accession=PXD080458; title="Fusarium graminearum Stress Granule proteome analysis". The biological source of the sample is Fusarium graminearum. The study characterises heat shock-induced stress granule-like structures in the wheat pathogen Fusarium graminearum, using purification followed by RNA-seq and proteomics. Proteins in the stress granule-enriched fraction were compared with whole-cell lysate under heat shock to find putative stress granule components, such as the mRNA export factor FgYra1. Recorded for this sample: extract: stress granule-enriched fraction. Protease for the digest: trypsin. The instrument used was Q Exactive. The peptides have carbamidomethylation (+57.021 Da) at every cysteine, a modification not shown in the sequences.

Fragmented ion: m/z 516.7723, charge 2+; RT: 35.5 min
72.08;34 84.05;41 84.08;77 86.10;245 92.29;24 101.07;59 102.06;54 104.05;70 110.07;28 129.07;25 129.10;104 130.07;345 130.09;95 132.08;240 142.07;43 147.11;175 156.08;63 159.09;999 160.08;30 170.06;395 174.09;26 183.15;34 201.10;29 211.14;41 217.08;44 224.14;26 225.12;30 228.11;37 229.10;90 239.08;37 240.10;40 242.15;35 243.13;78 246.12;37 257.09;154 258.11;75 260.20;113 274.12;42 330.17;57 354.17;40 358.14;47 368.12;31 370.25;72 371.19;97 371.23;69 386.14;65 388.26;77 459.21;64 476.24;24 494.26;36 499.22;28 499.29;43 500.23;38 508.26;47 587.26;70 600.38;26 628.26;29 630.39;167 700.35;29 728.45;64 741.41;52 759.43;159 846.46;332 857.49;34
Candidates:
1. WSELEQIK, probability 99%
Formula: C47H73N11O15 | Intensity explained: 60% | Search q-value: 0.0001 | From protein: NADP-dependent oxidoreductase domain-containing protein (FUG_LOCUS356229, A0A4E9E2L3) | Location: 139-146 | Order not shown by the fragments: L4-E5
Ion assignments:
72.08;34(?) 84.05;41(immonium E-18) 84.08;77(immonium K-17) 86.10;245(immonium L/I) 92.29;24(?) 101.07;59(immonium Q) 102.06;54(immonium E) 104.05;70(?) 110.07;28(?) 129.07;25(?) 129.10;104(y_1-18) 130.07;345(?) 130.09;95(y_1-17) 132.08;240(?) 142.07;43(?) 147.11;175(y_1) 156.08;63(?) 159.09;999(immonium W) 160.08;30(?) 170.06;395(?) 174.09;26(?) 183.15;34(?) 201.10;29(?) 211.14;41(?) 217.08;44(SE internal) 224.14;26(?) 225.12;30(EL-18 internal) 228.11;37(?) 229.10;90(?) 239.08;37(?) 240.10;40(EQ-18 internal) 242.15;35(QI internal) 243.13;78(EL internal) 246.12;37(a_2) 257.09;154(?) 258.11;75(EQ internal) 260.20;113(y_2) 274.12;42(b_2) 330.17;57(SEL internal) 354.17;40(?) 358.14;47(?) 368.12;31(?) 370.25;72(y_3-18) 371.19;97(?) 371.23;69(y_3-17) 386.14;65(?) 388.26;77(y_3) 459.21;64(SELE internal) 476.24;24(?) 494.26;36(?) 499.22;28(?) 499.29;43(y_4-18) 500.23;38(ELEQ internal) 508.26;47(precursor-17^2) 587.26;70(?) 600.38;26(?) 628.26;29(?) 630.39;167(y_5) 700.35;29(?) 728.45;64(?) 741.41;52(y_6-18) 759.43;159(y_6) 846.46;332(y_7) 857.49;34(?)